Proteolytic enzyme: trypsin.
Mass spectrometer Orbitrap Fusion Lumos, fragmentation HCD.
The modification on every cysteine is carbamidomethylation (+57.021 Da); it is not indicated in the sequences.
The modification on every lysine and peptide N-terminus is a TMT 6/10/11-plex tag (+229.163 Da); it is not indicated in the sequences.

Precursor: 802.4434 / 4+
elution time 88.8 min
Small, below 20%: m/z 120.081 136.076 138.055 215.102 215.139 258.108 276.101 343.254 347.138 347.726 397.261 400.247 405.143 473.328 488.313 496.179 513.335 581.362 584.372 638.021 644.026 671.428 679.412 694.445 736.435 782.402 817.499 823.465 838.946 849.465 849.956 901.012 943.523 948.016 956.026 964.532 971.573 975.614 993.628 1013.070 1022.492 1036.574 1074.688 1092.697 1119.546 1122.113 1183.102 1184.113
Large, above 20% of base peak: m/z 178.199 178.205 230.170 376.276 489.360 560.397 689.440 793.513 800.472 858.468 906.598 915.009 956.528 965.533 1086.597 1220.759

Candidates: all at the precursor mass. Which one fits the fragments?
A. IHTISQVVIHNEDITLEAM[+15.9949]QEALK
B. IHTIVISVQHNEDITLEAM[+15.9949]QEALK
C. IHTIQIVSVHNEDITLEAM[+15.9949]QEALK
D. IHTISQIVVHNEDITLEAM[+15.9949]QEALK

B fits best. Matching b and y ions: 19 for A, 24 for B, 19 for C and 19 for D.

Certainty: 0.99
Assignments:
376.276	y1+ +K
489.360	y2+ +L
560.397	y3+ +A
689.440	y4+ +E
817.499	y5+ +Q
964.532	y6+ +M[+15.9949]
343.254	b1+ +I
581.362	b3+ +HT
694.445	b4+ +I
347.726	b4++
793.513	b5+ +V
397.261	b5++
906.598	b6+ +I
993.628	b7+ +S
1092.697	b8+ +V
1220.759	b9+ +Q
679.412	b10++ +H
736.435	b11++ +N
858.468	b13++ +ED
915.009	b14++ +I
965.533	b15++ +T
644.026	b15+++
1086.597	b17++ +LE
1122.113	b18++ +A
671.428	y4-H2O+
800.472	y5-NH3+
400.247	y5-H2O++
971.573	y7-CH4SO+
975.614	b7-H2O+
488.313	b7-H2O++
1074.688	b8-H2O+
849.465	b13-H2O++
849.956	b13-NH3++
956.528	b15-H2O++
1013.070	b16-H2O++
215.139	internal TI
258.108	internal QE
276.101	internal M[+15.9949]Q
347.138	internal AM[+15.9949]Q
405.143	internal M[+15.9949]QE
496.179	internal HNED
230.170	tag ion